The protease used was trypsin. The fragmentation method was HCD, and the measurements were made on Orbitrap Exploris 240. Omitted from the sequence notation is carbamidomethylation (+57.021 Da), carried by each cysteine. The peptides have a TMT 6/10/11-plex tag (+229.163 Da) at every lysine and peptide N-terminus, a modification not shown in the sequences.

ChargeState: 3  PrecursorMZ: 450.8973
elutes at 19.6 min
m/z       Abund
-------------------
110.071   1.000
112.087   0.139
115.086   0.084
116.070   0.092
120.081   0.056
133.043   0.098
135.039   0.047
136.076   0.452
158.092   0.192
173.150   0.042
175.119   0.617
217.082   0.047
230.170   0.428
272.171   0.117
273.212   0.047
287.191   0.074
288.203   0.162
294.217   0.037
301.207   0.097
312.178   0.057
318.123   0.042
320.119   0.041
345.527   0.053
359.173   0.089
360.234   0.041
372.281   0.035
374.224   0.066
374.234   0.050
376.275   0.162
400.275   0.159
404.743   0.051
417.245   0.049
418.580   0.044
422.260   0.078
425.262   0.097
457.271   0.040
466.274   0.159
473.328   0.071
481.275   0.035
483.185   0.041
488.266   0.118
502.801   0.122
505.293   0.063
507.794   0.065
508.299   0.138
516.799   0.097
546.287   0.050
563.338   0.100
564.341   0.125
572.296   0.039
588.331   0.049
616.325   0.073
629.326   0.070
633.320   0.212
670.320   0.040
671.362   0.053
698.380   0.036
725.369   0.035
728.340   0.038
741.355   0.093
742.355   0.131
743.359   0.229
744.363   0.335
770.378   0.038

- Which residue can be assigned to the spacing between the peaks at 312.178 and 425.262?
  It works out to 113.084, which fits leucine or isoleucine (L/I) (residue mass 113.084).

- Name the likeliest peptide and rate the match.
  * SGNQYM(ox)LHR - near certain

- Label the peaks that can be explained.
  110.071 [imm(H)] | 175.119 [y(1)+] | 136.076 [imm(Y)] | 230.170 [cleaved tag] | 158.092 [y(1)-NH3+] | 112.087 [imm(R-NH3)] | 508.299 [y(4)-CH4SO+] | 488.266 [b(3)+] | 425.262 [y(3)+] | 616.325 [b(4)+] | 374.224 [b(2)+] | 312.178 [y(2)+] | 671.362 [y(5)-CH4SO+] | 588.331 [a(4)+] | 572.296 [y(4)+]

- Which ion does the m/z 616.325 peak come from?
  You are looking at b(4)+ at m/z 616.325, which corresponds to the first 4 residues (SGNQ), charge 1+.

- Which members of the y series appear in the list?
  y1, y2, y3 and y4.

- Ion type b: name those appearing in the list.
  b2, b3 and b4.

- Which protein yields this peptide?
  Kininogen-1 (Kng1, O08677), residues 50 to 58.